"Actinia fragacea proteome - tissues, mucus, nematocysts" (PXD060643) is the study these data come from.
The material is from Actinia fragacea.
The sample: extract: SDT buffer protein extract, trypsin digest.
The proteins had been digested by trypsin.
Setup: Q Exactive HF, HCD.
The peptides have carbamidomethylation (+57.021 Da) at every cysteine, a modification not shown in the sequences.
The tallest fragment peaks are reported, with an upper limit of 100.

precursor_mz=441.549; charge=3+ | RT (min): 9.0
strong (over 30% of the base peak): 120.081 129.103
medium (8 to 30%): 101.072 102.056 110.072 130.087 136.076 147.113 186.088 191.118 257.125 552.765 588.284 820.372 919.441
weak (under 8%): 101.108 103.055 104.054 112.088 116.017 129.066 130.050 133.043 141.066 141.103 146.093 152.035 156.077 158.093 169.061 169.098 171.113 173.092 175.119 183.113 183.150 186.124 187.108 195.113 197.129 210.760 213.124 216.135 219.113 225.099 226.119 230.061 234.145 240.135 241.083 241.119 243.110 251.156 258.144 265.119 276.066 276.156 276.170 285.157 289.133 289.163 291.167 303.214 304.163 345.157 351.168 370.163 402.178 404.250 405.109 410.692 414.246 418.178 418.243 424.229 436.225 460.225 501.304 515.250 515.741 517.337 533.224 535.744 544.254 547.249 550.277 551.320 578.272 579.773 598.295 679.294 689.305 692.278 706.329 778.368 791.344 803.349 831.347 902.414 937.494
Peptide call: FAGQVNQCDRK, 0.99
Modified residues: only the fixed ones | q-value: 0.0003 | Order not fixed by the main ion series: G3-Q4
Matched peaks: immonium Q 101.07 | immonium K 101.11 | immonium R-NH3 112.09 | immonium F 120.08 | int AG 129.07 | y1-H2O 129.10 | y1-NH3 130.09 | immonium C(cam) 133.04 | y1 147.11 | int GQ-CO 158.09 | int GQ 186.09 | a2 191.12 | b2 219.11 | int NQ 243.11 | int AGQ 257.13 | int CD 276.07 | int GQV 285.16 | y2 303.21 | y5-NH3++ 345.16 | y6-NH3++ 402.18 | y6++ 410.69 | y3 418.24 | y7++ 460.23 | y8-H2O++ 515.25 | y8-NH3++ 515.74 | y9-NH3++ 544.25 | y9++ 552.77 | y4 578.27 | y10-NH3++ 579.77 | y10++ 588.28 | y5-NH3 689.31 | y5 706.33 | y6-NH3 803.35 | y6 820.37 | y7-NH3 902.41 | y7 919.44